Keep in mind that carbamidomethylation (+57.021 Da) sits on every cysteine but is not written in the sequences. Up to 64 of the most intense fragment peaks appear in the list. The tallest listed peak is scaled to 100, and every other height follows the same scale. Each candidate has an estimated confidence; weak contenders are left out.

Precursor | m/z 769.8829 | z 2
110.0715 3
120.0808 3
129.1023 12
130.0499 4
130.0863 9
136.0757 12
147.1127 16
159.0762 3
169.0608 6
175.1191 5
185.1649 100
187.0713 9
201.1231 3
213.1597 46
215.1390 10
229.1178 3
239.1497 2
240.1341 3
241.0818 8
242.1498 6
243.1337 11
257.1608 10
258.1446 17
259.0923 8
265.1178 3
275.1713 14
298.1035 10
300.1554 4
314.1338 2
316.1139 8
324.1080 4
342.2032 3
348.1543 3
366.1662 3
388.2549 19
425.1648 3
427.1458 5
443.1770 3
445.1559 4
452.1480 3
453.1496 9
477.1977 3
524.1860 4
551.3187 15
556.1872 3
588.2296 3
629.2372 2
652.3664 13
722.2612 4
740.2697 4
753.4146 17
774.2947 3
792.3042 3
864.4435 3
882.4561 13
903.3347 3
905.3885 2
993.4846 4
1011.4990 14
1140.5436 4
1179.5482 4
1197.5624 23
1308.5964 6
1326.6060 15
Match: VLEGEEETTYLQK [0.99]
Modified residues: none | Share of listed intensity explained: 84% | Bonds covered: 11 of 12 | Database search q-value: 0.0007 | Protein match: La protein homolog (LOC118273541, A0A2H1VAV5) | Order not fixed by the main ion series: V1-L2
Fragment assignments:
129.1023  y1-H2O
130.0863  y1-NH3
136.0757  imm(Y)
147.1127  y1
159.0762  int(EG-CO)
169.0608  int(EG-H2O)
185.1649  a2
187.0713  int(EG)
213.1597  b2
215.1390  int(LE-CO)
241.0818  int(EE-H2O)
242.1498  int(LQ)
243.1337  int(LE)
257.1608  y2-H2O
258.1446  y2-NH3
259.0923  int(EE)
265.1178  int(TY)
275.1713  y2
298.1035  int(EGE-H2O)
300.1554  int(LEG)
316.1139  int(EGE)
342.2032  b3
348.1543  int(TTY-H2O)
366.1662  int(TTY)
388.2549  y3
445.1559  int(EGEE)
551.3187  y4
652.3664  y5
753.4146  y6
864.4435  y7-H2O
882.4561  y7
993.4846  y8-H2O
1011.4990  y8
1140.5436  y9
1179.5482  y10-H2O
1197.5624  y10
1308.5964  y11-H2O
1326.6060  y11

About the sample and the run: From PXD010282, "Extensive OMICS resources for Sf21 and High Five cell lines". Species listed for the study: Spodoptera frugiperda and Trichoplusia ni. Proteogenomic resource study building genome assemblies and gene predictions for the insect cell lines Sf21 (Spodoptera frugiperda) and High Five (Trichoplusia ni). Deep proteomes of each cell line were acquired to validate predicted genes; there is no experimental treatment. Recorded for this sample: strain: Sf21; material: cells; extract: tryptic peptides, high pH reversed-phase prefractionated; method: MaxQuant Andromeda peak list, HCD FTMS. Proteins were digested with trypsin. Note that fragments of known charge are reported as if singly charged.